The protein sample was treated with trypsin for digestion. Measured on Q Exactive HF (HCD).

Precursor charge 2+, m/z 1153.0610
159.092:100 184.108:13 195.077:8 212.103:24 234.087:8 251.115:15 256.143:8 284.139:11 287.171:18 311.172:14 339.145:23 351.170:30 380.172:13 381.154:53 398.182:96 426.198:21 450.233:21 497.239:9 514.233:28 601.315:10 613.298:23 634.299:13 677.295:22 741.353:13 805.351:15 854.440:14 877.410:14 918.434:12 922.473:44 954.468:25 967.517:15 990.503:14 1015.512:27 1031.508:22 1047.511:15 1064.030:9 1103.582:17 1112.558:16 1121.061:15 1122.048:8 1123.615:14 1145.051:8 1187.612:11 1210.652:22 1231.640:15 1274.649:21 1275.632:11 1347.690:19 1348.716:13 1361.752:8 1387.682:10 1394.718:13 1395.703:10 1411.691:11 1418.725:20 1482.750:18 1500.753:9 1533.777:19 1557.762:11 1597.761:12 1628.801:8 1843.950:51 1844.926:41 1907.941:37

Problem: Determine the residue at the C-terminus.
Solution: Lysine (K)

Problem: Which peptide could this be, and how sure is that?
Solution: NPWPNVDAHSGVLLQYYGM(ox)K [very high, 99%]

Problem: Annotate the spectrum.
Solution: 351.170 y3 | 514.233 y4 | 677.295 y5 | 805.351 y6 | 918.434 y7 | 1031.508 y8 | 1187.612 y10 | 1274.649 y11 | 1411.691 y12 | 1482.750 y13 | 1597.761 y14 | 1907.941 y17 | 954.468 y17++ | 1047.511 y18++ | 212.103 b2 | 398.182 b3 | 1387.682 b13 | 1500.753 b14 | 1628.801 b15 | 287.171 y3-CH4SO | 450.233 y4-CH4SO | 613.298 y5-CH4SO | 741.353 y6-CH4SO | 854.440 y7-CH4SO | 1123.615 y10-CH4SO | 1210.652 y11-CH4SO | 1533.777 y14-CH4SO | 922.473 y17-CH4SO++ | 1015.512 y18-CH4SO++ | 195.077 b2-NH3 | 380.172 b3-H2O | 381.154 b3-NH3 | 184.108 a2 | 1121.061 prec-CH4SO++ | 256.143 internal PW-CO | 284.139 internal PW | 311.172 internal PNV | 426.198 internal PNVD | 497.239 internal PNVDA | 634.299 internal PNVDAH | 159.092 imm. W

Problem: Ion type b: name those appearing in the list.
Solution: b2, b3, b13, b14 and b15.

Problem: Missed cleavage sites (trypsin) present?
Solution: Missed sites: 0.